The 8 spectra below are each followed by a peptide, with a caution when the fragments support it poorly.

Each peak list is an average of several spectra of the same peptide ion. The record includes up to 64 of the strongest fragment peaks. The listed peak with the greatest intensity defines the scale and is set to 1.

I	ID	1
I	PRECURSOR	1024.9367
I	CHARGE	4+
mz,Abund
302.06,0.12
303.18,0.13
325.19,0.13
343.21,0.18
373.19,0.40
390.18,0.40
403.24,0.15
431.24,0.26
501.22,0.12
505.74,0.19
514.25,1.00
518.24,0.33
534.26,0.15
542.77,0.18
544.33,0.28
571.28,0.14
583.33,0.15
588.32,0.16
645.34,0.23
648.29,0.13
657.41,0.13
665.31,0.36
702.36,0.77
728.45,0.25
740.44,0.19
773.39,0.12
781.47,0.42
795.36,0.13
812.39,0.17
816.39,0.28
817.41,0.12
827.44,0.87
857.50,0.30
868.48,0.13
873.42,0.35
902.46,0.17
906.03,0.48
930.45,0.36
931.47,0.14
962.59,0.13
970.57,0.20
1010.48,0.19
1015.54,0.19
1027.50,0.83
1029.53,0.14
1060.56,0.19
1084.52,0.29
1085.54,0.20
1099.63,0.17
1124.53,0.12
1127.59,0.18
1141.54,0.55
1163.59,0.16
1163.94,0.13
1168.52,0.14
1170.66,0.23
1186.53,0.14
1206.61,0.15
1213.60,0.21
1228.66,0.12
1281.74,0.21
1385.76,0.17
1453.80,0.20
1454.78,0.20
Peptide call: FQQFFGDDSPFC(+57.02)QEGSPFQSSPFC(+57.02)QGGPGGNGGGQQQK
Reliability: probable
Also possible: nothing close
Molecular formula: C177H246N50O60S2 | Monoisotopic mass: 4095.7177 Da
Labelled peaks:
mz,ion
403.24,y3
588.32,y5
645.34,y6
702.36,y7
816.39,y8
873.42,y9
930.45,y10
1027.50,y11
514.25,y11++
1084.52,y12
542.77,y12++
1141.54,y13
571.28,y13++
1010.48,y11-NH3
505.74,y11-NH3++
534.26,y12-NH3++
1124.53,y13-NH3
373.19,internal PFQ
931.47,y10 iso1

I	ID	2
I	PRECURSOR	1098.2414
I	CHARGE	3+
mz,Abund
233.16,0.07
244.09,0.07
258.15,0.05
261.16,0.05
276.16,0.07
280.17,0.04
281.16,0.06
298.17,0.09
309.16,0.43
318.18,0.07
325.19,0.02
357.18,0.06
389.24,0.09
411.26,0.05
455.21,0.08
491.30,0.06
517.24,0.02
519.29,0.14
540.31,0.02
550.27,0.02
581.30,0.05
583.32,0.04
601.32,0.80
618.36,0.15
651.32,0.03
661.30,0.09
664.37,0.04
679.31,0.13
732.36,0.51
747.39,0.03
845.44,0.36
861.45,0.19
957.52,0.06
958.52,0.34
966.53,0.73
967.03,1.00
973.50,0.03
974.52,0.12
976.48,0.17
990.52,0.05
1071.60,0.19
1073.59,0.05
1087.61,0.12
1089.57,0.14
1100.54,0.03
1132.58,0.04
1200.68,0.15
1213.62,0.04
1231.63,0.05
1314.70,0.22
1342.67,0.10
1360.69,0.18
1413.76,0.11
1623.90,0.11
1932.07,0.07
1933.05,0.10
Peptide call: FIGMTEPSIIAAEPPN(+0.98)PLVNELIIMPDIEK
Reliability: secure
Also possible: nothing close
Molecular formula: C150H242N32O46S2 | Monoisotopic mass: 3291.7022 Da | Protein: Pyrimidine/purine nucleotide 5'-monophosphate nucleosidase (ppnN, P0ADR8) | Species: Escherichia coli
Labelled peaks:
mz,ion
276.16,y2
389.24,y3
601.32,y5
732.36,y6
845.44,y7
958.52,y8
1071.60,y9
1314.70,y11
1413.76,y12
1623.90,y14
1933.05,y17
967.03,y17++
261.16,b2
318.18,b3
550.27,b5
679.31,b6
976.48,b9
1089.57,b10
1231.63,b12
1360.69,b13
258.15,y2-H2O
861.45,y15-NH3++
661.30,b6-H2O
1213.62,b12-H2O
1342.67,b13-H2O
233.16,a2
651.32,a6
244.09,internal NE
280.17,internal PSI-H2O
298.17,internal PSI
357.18,internal NEL
411.26,internal PSII
455.21,internal PDIE

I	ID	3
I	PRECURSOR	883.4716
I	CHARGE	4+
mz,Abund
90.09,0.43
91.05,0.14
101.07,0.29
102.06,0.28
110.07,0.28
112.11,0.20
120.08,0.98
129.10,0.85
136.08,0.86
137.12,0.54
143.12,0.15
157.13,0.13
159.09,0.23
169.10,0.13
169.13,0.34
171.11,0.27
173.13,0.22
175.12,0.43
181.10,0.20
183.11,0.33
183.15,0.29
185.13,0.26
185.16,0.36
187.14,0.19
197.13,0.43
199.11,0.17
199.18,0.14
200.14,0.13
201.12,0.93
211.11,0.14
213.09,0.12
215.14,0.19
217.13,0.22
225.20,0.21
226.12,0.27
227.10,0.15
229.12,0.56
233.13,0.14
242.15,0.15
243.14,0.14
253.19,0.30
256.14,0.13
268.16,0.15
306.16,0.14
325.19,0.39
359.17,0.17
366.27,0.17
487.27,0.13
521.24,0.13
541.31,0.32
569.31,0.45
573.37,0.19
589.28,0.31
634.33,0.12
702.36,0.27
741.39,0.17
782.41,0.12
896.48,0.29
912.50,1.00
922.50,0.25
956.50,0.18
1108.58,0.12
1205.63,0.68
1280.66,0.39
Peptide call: EVIPPYYSVKEVVLPFN(+0.98)KFPGVDPLLGPEMR
Reliability: uncertain
Also possible: nothing close
Labelled peaks:
mz,ion
175.12,y1
306.16,y2
589.28,y5
702.36,y6
912.50,y8
1280.66,y12
229.12,b2
1108.58,y10-H2O
211.11,b2-H2O
922.50,b16-NH3++
102.06,a1
201.12,a2
268.16,internal LGP
521.24,internal PPYY
120.08,Imm-F
136.08,Imm-Y

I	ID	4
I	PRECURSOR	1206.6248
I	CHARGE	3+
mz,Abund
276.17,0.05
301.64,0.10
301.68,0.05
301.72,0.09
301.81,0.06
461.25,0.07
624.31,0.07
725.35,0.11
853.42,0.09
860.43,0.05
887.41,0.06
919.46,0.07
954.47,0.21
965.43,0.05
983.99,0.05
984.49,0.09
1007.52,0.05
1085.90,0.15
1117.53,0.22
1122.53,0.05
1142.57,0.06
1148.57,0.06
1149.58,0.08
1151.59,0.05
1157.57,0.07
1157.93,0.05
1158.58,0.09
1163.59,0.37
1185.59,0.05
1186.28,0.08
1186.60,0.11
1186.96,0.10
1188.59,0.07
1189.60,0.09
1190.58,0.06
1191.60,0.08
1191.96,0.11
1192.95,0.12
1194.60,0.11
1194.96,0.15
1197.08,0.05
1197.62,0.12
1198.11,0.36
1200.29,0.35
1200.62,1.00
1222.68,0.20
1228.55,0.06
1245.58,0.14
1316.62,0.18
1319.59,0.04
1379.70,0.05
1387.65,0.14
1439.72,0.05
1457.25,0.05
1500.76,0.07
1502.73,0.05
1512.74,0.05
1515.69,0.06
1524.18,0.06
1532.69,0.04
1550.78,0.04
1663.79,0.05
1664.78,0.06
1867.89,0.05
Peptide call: FVDRGERPFVLGPTHEEVITDLIRN(+0.98)ELSSYK
Reliability: uncertain
Also possible: nothing close
Labelled peaks:
mz,ion
1439.72,y12
1151.59,y20++
1379.70,y24++
1550.78,y27++
860.43,b7
919.46,b16++
983.99,b17++
1198.11,b21++
1142.57,y20-H2O++
1185.59,b10-H2O
1186.60,b10-NH3
1189.60,b21-NH3++
1502.73,b26-NH3++
1200.62,precursor-H2O+++
984.49,b17++ iso1

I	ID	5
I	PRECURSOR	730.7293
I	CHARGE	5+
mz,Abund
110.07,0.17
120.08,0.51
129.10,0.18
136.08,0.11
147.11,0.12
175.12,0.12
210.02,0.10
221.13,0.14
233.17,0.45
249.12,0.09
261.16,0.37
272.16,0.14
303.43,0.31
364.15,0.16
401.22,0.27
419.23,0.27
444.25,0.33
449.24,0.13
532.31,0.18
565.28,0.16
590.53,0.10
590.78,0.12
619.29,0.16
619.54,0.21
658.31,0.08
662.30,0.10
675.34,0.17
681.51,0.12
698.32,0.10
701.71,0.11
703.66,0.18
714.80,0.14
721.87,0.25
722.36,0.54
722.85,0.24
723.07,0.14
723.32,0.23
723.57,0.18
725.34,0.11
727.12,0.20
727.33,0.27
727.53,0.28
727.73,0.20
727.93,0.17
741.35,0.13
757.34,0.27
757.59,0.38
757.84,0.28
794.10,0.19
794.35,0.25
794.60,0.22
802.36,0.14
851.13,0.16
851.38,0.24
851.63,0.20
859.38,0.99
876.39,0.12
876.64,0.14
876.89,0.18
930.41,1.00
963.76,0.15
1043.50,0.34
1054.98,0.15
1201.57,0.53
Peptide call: FTDIFHGADGDDHIEGNDGNDRLYGDKGNDTLR
Reliability: probable
Also possible: nothing close
Molecular formula: C153H225N47O58 | Monoisotopic mass: 3648.6102 Da
Labelled peaks:
mz,ion
175.12,y1
675.34,y6
565.28,y15+++
1054.98,y19++
703.66,y19+++
741.35,y20+++
963.76,y27+++
249.12,b2
364.15,b3
714.80,b13++
221.13,a2
727.12,precursor-H2O^5
727.33,precursor-NH3^5
110.07,Imm-H
120.08,Imm-F
136.08,Imm-Y
727.53,precursor-NH3^5 iso1
727.73,precursor-NH3^5 iso2
727.93,precursor-NH3^5 iso3

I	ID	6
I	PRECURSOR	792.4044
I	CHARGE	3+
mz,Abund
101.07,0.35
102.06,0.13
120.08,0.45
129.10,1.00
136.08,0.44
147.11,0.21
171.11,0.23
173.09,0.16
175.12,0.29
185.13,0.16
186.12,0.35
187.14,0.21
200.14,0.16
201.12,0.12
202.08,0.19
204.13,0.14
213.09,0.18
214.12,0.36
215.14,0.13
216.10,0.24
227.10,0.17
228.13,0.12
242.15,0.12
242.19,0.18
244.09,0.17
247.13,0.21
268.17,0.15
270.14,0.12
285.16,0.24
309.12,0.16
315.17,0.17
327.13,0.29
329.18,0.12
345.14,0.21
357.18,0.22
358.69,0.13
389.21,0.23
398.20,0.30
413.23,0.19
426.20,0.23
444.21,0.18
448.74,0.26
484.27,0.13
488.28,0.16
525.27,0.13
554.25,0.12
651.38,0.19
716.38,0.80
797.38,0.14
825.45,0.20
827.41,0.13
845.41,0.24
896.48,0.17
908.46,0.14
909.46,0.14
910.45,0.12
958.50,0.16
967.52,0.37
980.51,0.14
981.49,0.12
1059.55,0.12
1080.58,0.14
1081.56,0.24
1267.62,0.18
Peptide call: E(-18.01)TN(+0.98)VVLKPGM(+15.99)TFTIEPMVNAGK
Reliability: probable
Also possible: nothing close
Molecular formula: C105H171N25O33S2 | Monoisotopic mass: 2374.1913 Da | Protein: Methionine aminopeptidase (map, P0AE18) | Species: Escherichia coli
Labelled peaks:
mz,ion
147.11,y1
204.13,y2
389.21,y4
488.28,y5
716.38,y7
358.69,y7++
845.41,y8
958.50,y9
1059.55,y10
213.09,b2
129.10,y1-H2O
186.12,y2-H2O
827.41,y8-H2O
285.16,internal VNA
102.06,Imm-E
120.08,Imm-F

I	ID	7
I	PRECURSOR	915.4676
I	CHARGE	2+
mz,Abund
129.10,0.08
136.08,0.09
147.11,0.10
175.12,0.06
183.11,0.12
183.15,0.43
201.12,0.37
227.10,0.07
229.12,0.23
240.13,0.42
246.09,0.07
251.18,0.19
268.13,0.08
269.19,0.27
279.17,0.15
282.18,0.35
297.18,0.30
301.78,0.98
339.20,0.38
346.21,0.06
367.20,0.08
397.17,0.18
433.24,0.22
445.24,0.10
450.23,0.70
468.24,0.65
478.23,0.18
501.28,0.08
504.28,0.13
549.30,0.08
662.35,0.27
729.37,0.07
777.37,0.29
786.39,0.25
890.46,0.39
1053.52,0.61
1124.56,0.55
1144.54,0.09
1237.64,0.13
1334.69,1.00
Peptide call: E(-18.01)VN(+0.98)GLPLAYLDSAASAQK
Reliability: secure
Also possible: nothing close
Molecular formula: C81H128N20O28 | Monoisotopic mass: 1828.9207 Da | Protein: Cysteine desulfurase (sufS, P77444) | Species: Escherichia coli
Labelled peaks:
mz,ion
147.11,y1
346.21,y3
433.24,y4
504.28,y5
662.35,y7
777.37,y8
890.46,y9
1124.56,y11
1237.64,y12
1334.69,y13
129.10,y1-H2O
478.23,b5-H2O
183.11,a2
282.18,internal PLA
445.24,internal PLAY
136.08,Imm-Y

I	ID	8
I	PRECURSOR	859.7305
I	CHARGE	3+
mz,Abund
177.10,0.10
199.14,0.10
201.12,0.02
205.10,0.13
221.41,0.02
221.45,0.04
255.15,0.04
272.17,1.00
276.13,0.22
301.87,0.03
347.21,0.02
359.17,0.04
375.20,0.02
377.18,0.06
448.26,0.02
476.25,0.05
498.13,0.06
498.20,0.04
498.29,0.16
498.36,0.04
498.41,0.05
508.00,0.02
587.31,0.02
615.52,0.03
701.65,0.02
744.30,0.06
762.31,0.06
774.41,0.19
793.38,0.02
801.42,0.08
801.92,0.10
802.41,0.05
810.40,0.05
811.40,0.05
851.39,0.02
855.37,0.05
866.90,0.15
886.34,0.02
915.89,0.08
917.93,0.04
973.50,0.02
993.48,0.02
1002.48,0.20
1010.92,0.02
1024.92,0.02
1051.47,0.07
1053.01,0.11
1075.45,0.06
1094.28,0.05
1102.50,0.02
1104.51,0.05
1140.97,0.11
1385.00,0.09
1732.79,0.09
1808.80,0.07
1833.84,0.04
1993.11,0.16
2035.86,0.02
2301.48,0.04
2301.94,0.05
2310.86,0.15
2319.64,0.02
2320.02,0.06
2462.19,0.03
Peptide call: GFAVTPPELT(+79.97)KDDERYPGHDPR
Reliability: uncertain
Also possible: nothing close
Labelled peaks:
mz,ion
272.17,y2
1051.47,y17++
205.10,b2
276.13,b3
375.20,b4
476.25,b5
255.15,y2-NH3
1002.48,y17-H3PO4++
1053.01,y18-H3PO4++
1104.51,b20-H3PO4++
177.10,a2
347.21,a4
448.26,a5
201.12,internal VT

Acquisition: The sample is from Escherichia coli. Fragment ions were generated by HCD.